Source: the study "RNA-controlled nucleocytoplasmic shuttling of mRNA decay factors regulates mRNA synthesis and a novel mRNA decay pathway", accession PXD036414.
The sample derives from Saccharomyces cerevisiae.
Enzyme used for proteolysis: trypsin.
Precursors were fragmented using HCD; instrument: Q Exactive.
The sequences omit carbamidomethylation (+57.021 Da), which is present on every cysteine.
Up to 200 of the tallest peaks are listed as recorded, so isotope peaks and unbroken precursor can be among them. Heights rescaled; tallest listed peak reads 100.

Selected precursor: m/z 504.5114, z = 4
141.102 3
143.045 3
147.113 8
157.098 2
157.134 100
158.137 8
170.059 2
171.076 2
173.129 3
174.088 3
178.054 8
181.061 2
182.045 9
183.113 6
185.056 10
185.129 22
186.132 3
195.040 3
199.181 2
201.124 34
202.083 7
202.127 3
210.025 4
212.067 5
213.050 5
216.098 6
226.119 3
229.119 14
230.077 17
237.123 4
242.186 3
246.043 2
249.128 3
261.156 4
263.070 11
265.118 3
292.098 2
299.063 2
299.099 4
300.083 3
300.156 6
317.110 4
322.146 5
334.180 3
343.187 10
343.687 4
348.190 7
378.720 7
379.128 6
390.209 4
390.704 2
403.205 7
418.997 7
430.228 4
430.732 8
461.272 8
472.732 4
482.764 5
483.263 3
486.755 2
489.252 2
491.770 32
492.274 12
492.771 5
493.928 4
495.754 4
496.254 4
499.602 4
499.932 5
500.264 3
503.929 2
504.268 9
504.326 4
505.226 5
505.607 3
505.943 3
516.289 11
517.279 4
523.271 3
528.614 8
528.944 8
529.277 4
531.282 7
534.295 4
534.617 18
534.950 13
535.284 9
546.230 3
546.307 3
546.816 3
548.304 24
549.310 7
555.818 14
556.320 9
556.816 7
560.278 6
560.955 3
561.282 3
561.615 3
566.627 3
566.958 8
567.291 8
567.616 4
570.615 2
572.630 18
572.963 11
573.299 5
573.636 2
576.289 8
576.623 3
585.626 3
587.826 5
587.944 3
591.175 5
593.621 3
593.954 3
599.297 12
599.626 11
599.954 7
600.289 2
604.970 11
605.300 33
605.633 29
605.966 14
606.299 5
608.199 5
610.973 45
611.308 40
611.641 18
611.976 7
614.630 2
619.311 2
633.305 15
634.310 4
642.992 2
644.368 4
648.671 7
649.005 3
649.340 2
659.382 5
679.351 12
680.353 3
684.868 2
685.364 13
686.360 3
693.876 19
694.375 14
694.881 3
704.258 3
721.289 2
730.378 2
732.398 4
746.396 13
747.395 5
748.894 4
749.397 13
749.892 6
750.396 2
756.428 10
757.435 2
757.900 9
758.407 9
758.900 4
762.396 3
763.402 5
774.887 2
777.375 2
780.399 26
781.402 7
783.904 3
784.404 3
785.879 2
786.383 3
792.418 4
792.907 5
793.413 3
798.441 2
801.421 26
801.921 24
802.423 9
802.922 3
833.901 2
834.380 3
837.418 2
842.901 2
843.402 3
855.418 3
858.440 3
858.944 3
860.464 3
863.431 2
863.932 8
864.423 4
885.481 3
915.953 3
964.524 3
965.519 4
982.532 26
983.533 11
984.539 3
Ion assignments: [(147.113, "y1 +K"), (261.156, "y2 +N"), (348.190, "y3 +S"), (461.272, "y4 +L"), (548.304, "y5 +S"), (685.364, "y6 +H"), (343.187, "y6++"), (798.441, "y7 +L"), (885.481, "y8 +S"), (982.532, "y9 +P"), (491.770, "y9++"), (555.818, "y10++ +K"), (693.876, "y12++ +M(diox)I"), (757.900, "y13++ +Q"), (801.421, "y14++ +S"), (534.617, "y14+++"), (858.440, "y15++ +N"), (572.630, "y15+++"), (915.953, "y16++ +D"), (610.973, "y16+++"), (648.671, "y17+++ +L"), (486.755, "y17++++"), (185.129, "b2 +AL"), (300.156, "b3 +D"), (585.626, "b16+++"), (531.282, "y5-NH3"), (334.180, "y6-H2O++"), (964.524, "y9-H2O"), (482.764, "y9-H2O++"), (546.816, "y10-H2O++"), (684.868, "y12-H2O++"), (748.894, "y13-H2O++"), (749.397, "y13-NH3++"), (792.418, "y14-H2O++"), (792.907, "y14-NH3++"), (157.134, "a2"), (173.129, "SL-CO internal"), (174.088, "NS-CO internal"), (183.113, "SL-H2O internal"), (201.124, "SL internal"), (202.083, "NS internal"), (216.098, "SQ internal"), (229.119, "LD internal"), (230.077, "DN internal"), (242.186, "IK internal"), (292.098, "QM(diox) internal"), (299.099, "DNS-H2O internal"), (317.110, "DNS internal"), (379.128, "SQM(diox) internal"), (158.137, "a2 isotope"), (186.132, "b2 isotope"), (202.127, "SL internal isotope"), (343.687, "y6++ isotope"), (483.263, "y9-H2O++ isotope"), (492.274, "y9++ isotope"), (492.771, "y9++ 2nd isotope"), (534.950, "y14+++ isotope"), (535.284, "y14+++ 2nd isotope"), (549.310, "y5 isotope"), (556.320, "y10++ isotope"), (556.816, "y10++ 2nd isotope"), (572.963, "y15+++ isotope"), (573.299, "y15+++ 2nd isotope"), (573.636, "y15+++ 3rd isotope"), (611.308, "y16+++ isotope"), (611.641, "y16+++ 2nd isotope"), (611.976, "y16+++ 3rd isotope"), (649.005, "y17+++ isotope"), (649.340, "y17+++ 2nd isotope"), (694.375, "y12++ isotope"), (694.881, "y12++ 2nd isotope"), (749.892, "y13-NH3++ isotope"), (750.396, "y13-NH3++ 2nd isotope"), (758.407, "y13++ isotope"), (793.413, "y14-NH3++ isotope"), (801.921, "y14++ isotope"), (802.423, "y14++ 2nd isotope"), (802.922, "y14++ 3rd isotope"), (858.944, "y15++ isotope"), (983.533, "y9 isotope"), (984.539, "y9 2nd isotope")]
Best candidate: ALDNSQM(diox)IKPSLHSLSNK 90%
Mods: dioxidation on M7; Elemental formula: C84H143N25O30S; Monoisotopic mass: 2014.0153 Da; Share of listed intensity explained: 57%; Cleavages seen: 16 of 17; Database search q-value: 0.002; Source protein: RNA polymerase-associated protein RTF1 (RTF1, P53064); Position in protein: 344-361; Protein's organism: Saccharomyces cerevisiae; Order not fixed by the main ion series: M7-I8